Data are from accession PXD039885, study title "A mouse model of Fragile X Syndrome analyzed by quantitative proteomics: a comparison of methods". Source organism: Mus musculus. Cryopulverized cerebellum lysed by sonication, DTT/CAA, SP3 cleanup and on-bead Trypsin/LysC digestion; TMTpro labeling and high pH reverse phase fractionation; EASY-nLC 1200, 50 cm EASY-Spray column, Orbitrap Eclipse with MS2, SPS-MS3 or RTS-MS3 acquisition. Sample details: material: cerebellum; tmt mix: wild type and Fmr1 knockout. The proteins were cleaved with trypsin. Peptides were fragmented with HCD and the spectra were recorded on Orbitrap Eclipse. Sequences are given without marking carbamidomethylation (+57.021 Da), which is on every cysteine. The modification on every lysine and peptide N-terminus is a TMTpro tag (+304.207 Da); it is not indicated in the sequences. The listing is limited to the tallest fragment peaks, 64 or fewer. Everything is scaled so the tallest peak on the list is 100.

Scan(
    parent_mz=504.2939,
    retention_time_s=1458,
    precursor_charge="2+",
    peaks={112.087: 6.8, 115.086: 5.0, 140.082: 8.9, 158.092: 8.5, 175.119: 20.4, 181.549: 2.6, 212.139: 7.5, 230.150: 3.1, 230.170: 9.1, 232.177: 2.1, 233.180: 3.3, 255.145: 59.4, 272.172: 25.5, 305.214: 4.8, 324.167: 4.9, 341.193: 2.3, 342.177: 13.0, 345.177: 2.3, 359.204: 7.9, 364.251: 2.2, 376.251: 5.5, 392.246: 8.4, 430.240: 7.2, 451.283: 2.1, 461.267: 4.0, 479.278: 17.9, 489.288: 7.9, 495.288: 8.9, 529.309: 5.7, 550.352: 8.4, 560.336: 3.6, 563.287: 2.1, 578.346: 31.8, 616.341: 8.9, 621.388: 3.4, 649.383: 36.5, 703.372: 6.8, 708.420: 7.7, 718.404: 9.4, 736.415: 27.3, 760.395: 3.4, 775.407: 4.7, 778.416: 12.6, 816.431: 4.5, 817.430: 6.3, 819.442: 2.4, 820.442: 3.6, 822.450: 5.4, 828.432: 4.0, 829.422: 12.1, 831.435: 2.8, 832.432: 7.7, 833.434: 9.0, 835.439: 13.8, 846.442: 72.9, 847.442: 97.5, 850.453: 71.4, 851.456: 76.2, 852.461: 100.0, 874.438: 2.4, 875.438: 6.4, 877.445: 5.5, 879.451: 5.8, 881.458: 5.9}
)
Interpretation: SSVASPR
Posterior probability: 0.99
Monoisotopic mass: 1006.5732 Da
Error: +0.0 ppm
Intensity explained: 36%
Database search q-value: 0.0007
Protein match: Microtubule-associated protein 2 (Map2, P20357)
Position in protein: 1787-1793
Taxon: Mus musculus
Observed mass: 1006.573 Da
Residues the ladder does not order: none
Annotation: 175.12 [y1]; 272.17 [y2]; 359.20 [y3]; 430.24 [y4]; 529.31 [y5]; 616.34 [y6]; 392.25 [b1]; 479.28 [b2]; 578.35 [b3]; 649.38 [b4]; 736.42 [b5]; 158.09 [y1-NH3]; 255.15 [y2-NH3]; 341.19 [y3-H2O]; 342.18 [y3-NH3]; 461.27 [b2-H2O]; 560.34 [b3-H2O]; 718.40 [b5-H2O]; 364.25 [a1]; 451.28 [a2]; 550.35 [a3]; 621.39 [a4]; 708.42 [a5]; 495.29 [parent-H2O 2+]; 345.18 [int. SVAS]; 112.09 [Imm-R-NH3]; 305.21 [whole tag]